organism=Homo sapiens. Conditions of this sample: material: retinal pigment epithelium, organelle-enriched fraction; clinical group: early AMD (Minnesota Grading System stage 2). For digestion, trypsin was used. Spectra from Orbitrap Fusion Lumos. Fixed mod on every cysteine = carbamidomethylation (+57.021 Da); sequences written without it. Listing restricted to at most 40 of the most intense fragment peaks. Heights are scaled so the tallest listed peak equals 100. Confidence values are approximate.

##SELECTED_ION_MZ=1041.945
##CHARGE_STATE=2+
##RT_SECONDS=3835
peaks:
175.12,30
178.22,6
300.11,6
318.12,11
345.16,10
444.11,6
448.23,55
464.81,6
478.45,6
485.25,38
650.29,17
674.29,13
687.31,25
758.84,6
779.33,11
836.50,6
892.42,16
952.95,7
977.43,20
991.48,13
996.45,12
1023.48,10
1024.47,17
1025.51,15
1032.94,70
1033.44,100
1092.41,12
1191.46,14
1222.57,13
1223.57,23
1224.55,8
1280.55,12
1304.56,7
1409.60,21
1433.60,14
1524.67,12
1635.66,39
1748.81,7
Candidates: {"ELCRDECEVLESDLCR": 0.99}
Chemical formula: C81H135N25O33S3 | Calculated mass: 2081.8816 Da | Bonds covered: 9 of 15 | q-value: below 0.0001 | Neutral mass: 2081.875 Da
Peak identities:
1033.44,parent-NH3^2
1032.94,parent-H2O^2
448.23,y(3)
1635.66,b(13)
175.12,y(1)
1409.60,y(11)
977.43,y(15)^2
650.29,y(5)
892.42,y(7)
1191.46,b(9)
1433.60,b(11)
674.29,b(5)
991.48,y(8)
1280.55,y(10)
1092.41,b(8)
779.33,y(6)
318.12,y(2)-NH3
1304.56,b(10)